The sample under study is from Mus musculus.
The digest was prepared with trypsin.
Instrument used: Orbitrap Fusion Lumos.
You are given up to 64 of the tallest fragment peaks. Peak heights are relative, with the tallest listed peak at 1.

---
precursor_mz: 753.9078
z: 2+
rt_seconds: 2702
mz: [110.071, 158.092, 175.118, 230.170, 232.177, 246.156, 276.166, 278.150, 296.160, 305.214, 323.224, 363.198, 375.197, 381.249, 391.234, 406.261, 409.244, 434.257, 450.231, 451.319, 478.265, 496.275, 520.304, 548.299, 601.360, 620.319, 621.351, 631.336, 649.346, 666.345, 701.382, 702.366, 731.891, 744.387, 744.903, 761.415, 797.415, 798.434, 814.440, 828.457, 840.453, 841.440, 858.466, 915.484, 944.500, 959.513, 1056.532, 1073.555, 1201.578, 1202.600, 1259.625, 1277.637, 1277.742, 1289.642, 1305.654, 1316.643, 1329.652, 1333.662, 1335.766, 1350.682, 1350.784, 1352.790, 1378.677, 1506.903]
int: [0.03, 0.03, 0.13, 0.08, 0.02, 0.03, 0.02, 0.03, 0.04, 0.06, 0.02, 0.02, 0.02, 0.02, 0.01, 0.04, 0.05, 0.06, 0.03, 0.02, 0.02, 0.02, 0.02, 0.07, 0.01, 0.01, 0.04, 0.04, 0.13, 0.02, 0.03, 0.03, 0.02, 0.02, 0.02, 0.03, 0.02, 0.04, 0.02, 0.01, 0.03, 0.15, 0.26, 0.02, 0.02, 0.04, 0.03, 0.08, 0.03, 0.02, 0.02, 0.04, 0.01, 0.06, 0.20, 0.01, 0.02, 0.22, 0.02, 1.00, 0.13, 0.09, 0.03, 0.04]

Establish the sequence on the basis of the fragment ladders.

With m/z 753.9078 and charge 2+, the precursor has a neutral mass of 1505.801 Da.

Beginning at water plus a proton (19.018), read the y ions from the C-terminus:
y1 175.118: +156.100 = R
y2 276.166: +101.048 = T
y3 363.198: +87.032 = S
y4 450.231: +87.033 = S
y ion 761.415: +311.184 = a gap that this step does not resolve
y ion 858.466: +97.051 = P
y ion 959.513: +101.047 = T
y ion 1073.555: +114.042 = N
Mass difference, last y ion to MH+: 433.25 = E with the terminal +304.21

b fragments, read from the N-terminus, starting with one proton (1.007):
b1 434.257: +433.250 = E with the terminal +304.21
b2 548.299: +114.042 = N
b3 649.346: +101.047 = T
b ion 944.500: +295.154 = a gap that this step does not resolve

Joining the ladders at b 944.500 and y 761.415: 198.10 = perhaps P + T (order unknown)
Joining the ladders at b 944.500 and y 450.231: 113.08 = L/I

The steps fix [+304.2071]-ENTP{198.10}LSSTR, where a mass stands for residues that they leave open. Each L may be isoleucine.

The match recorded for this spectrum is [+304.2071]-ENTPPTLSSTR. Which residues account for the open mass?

PT accounts for the 198.10 gap (calc. 198.100).
The peptide's calculated mass is 1505.801 Da.

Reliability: very high, 99%
Fragment annotation:
m/z 158.092: y(1)-17
m/z 175.118: y(1)
m/z 276.166: y(2)
m/z 278.150: int(TPP-18)
m/z 296.160: int(TPP)
m/z 305.214: whole tag
m/z 363.198: y(3)
m/z 406.261: a(1)
m/z 409.244: int(PPTL)
m/z 434.257: b(1)
m/z 450.231: y(4)
m/z 496.275: int(PPTLS)
m/z 520.304: a(2)
m/z 548.299: b(2)
m/z 621.351: a(3)
m/z 631.336: b(3)-18
m/z 649.346: b(3)
m/z 744.387: y(7)-17
m/z 744.903: parent-18^2
m/z 761.415: y(7)
m/z 840.453: y(8)-18
m/z 841.440: y(8)-17
m/z 858.466: y(8)
m/z 944.500: b(6)
m/z 959.513: y(9)
m/z 1056.532: y(10)-17
m/z 1073.555: y(10)